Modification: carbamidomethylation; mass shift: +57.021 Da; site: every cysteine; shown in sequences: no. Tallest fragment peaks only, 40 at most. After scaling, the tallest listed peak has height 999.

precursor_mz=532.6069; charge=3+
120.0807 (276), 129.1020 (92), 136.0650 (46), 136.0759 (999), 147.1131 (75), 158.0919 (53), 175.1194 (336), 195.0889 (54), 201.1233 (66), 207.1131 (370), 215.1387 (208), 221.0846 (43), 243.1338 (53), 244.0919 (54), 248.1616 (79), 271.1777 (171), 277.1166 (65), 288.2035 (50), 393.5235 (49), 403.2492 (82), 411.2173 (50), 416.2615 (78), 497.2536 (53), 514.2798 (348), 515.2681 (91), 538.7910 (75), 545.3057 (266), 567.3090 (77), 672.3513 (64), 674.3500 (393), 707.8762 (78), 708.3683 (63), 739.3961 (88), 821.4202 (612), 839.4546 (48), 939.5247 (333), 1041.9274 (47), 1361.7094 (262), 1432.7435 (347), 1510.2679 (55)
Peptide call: YADIGHTVSLQYTK (almost certain)
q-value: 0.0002 | Protein: Uridine 5'-monophosphate synthase (LOC113492106, A0A7E5VAA5) | Location: 305-318
Fragment matches:
120.0807 276 unassigned
129.1020 92 y1-H2O
136.0650 46 unassigned
136.0759 999 Imm-Y
147.1131 75 y1
158.0919 53 unassigned
175.1194 336 unassigned
195.0889 54 internal GH
201.1233 66 internal TV
207.1131 370 a2
215.1387 208 unassigned
221.0846 43 unassigned
243.1338 53 unassigned
244.0919 54 unassigned
248.1616 79 y2
271.1777 171 unassigned
277.1166 65 unassigned
288.2035 50 unassigned
393.5235 49 unassigned
403.2492 82 unassigned
411.2173 50 y3
416.2615 78 unassigned
497.2536 53 unassigned
514.2798 348 unassigned
515.2681 91 unassigned
538.7910 75 y9²⁺
545.3057 266 unassigned
567.3090 77 y10²⁺
672.3513 64 y12-H2O²⁺
674.3500 393 unassigned
707.8762 78 y13-H2O²⁺
708.3683 63 y13-NH3²⁺
739.3961 88 y6
821.4202 612 unassigned
839.4546 48 unassigned
939.5247 333 y8
1041.9274 47 unassigned
1361.7094 262 y12
1432.7435 347 y13
1510.2679 55 unassigned

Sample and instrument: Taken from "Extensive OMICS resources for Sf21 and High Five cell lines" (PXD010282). The study covers Spodoptera frugiperda and Trichoplusia ni. Protease: trypsin. Multiply charged fragments may be listed at their singly charged m/z, since the data were charge-deconvoluted.